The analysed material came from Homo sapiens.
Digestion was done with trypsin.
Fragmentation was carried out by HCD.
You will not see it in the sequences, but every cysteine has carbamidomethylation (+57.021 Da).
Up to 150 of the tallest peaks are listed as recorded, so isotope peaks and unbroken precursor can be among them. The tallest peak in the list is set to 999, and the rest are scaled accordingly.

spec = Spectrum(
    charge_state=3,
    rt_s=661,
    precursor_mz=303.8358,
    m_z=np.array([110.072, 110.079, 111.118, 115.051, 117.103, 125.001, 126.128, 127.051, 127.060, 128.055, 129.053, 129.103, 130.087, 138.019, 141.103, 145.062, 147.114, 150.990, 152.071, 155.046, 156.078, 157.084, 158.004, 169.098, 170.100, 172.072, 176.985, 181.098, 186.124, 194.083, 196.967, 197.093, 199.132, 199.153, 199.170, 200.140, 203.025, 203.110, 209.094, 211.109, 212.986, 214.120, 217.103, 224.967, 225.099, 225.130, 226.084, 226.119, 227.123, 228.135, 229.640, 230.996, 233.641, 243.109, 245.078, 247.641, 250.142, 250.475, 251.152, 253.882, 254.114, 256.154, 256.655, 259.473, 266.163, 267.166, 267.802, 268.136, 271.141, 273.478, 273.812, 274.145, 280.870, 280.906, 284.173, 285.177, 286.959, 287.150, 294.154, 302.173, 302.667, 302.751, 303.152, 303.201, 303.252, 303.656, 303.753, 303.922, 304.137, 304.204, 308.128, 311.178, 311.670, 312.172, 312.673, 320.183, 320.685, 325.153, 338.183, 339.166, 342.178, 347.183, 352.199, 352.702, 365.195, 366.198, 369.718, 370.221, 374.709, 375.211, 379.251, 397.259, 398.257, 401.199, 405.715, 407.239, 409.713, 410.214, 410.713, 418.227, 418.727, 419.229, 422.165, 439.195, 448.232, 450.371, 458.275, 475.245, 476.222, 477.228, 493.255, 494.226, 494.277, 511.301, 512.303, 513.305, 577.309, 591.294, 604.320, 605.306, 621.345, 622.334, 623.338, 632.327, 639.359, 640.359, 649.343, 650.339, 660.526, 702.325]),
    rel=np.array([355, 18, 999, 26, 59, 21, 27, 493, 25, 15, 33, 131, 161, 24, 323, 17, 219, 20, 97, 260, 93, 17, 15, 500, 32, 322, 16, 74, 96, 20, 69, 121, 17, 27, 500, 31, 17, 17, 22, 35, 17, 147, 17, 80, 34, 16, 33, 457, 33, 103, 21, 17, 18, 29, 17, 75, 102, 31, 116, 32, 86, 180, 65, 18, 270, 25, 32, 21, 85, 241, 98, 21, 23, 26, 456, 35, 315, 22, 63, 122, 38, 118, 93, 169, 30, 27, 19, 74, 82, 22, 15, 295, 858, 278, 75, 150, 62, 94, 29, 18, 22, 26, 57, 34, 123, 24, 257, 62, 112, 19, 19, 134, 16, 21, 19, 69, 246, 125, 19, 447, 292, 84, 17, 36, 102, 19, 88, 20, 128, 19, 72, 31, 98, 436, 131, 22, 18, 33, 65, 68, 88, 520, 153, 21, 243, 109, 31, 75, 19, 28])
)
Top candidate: GNVQNIHK (confidence 0.99)
Calculated mass: 908.4828 Da
Precursor error: +3.0 ppm
Intensity explained: 45%
Bonds covered: 6 of 7
From protein: snRNA-activating protein complex subunit 1 (SNAPC1, Q16533)
Residues: 326-333
Residues whose order the peaks leave open: G1-N2
Ion assignments: 110.072 immonium H, 129.103 y1-H2O, 130.087 y1-NH3, 147.114 y1, 155.046 b2-NH3, 172.072 b2, 199.132 y3 2+, 247.641 y4-NH3 2+, 254.114 b3-NH3, 256.154 y4 2+, 256.655 y4 2+ iso1, 266.163 y2-H2O, 267.166 y2-H2O iso1, 271.141 b3, 284.173 y2, 285.177 y2 iso1, 311.670 y5-NH3 2+, 312.172 y5-NH3 2+ iso1, 312.673 y5-NH3 2+ iso2, 320.183 y5 2+, 320.685 y5 2+ iso1, 342.178 internal NVQ, 365.195 internal NIH, 366.198 internal NIH iso1, 369.718 y6 2+, 370.221 y6 2+ iso1, 397.259 y3, 418.227 y7-NH3 2+, 418.727 y7-NH3 2+ iso1, 419.229 y7-NH3 2+ iso2, 493.255 internal QNIH, 494.277 y4-NH3, 511.301 y4, 512.303 y4 iso1, 513.305 y4 iso2, 622.334 y5-NH3, 623.338 y5-NH3 iso1, 639.359 y5, 640.359 y5 iso1